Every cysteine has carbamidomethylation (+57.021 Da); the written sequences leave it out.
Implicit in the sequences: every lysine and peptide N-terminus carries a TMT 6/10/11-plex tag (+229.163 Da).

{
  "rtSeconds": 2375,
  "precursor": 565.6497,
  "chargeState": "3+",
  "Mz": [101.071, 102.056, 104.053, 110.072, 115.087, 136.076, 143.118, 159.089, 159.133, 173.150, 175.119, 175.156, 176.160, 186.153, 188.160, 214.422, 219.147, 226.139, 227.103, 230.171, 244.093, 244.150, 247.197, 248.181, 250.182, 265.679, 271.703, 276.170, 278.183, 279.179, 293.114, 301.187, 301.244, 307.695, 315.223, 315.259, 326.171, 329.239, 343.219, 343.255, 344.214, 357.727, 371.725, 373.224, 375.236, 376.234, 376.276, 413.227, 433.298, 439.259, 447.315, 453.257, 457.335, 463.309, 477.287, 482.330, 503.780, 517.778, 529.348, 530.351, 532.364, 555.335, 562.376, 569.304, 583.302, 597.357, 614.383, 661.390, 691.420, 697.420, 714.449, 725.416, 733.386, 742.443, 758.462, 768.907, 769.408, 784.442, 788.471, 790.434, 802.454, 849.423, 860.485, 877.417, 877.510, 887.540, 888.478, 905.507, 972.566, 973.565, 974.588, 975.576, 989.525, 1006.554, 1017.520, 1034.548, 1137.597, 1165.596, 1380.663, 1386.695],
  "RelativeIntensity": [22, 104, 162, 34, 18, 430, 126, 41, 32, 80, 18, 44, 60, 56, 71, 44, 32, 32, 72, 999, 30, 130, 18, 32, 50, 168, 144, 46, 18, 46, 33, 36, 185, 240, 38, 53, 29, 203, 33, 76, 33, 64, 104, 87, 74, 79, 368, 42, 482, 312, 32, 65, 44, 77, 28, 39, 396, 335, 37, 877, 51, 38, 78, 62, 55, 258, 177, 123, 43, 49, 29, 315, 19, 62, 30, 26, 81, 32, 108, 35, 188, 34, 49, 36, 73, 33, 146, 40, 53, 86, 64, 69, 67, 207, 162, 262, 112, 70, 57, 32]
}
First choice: IRDQYEMPGK (secure, 99%)
Elemental formula: C69[13C]8H125N17[15N]2O21S; Calculated mass: 1693.9227 Da; Error: +2.7 ppm; Share of listed intensity explained: 61%; From protein: Titin (Ttn, A2ASS6); Position in protein: 33794-33803; Measured neutral mass: 1693.927 Da
Identified fragments: 101.071 [immonium Q]; 102.056 [immonium E]; 104.053 [immonium M]; 136.076 [immonium Y]; 230.171 [intact tag]; 244.093 [int(DQ)]; 250.182 [b_2++]; 265.679 [y_3++]; 293.114 [int(YE)]; 307.695 [b_3++]; 315.259 [a_1]; 343.255 [b_1]; 371.725 [b_4++]; 376.276 [y_1]; 433.298 [y_2]; 453.257 [b_5++]; 482.330 [b_2-NH3]; 517.778 [b_6++]; 530.351 [y_3]; 583.302 [b_7++]; 597.357 [b_3-NH3]; 614.383 [b_3]; 661.390 [y_4]; 714.449 [a_4]; 725.416 [b_4-NH3]; 742.443 [b_4]; 790.434 [y_5]; 877.510 [a_5]; 888.478 [b_5-NH3]; 905.507 [b_5]; 1006.554 [a_6]; 1017.520 [b_6-NH3]; 1034.548 [b_6]; 1137.597 [a_7]; 1165.596 [b_7]

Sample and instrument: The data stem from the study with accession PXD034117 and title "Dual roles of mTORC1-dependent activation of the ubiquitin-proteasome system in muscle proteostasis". Taxon: Mus musculus. Recorded for this sample: material: skeletal muscle. Enzyme: trypsin. Acquisition was done on Q Exactive HF.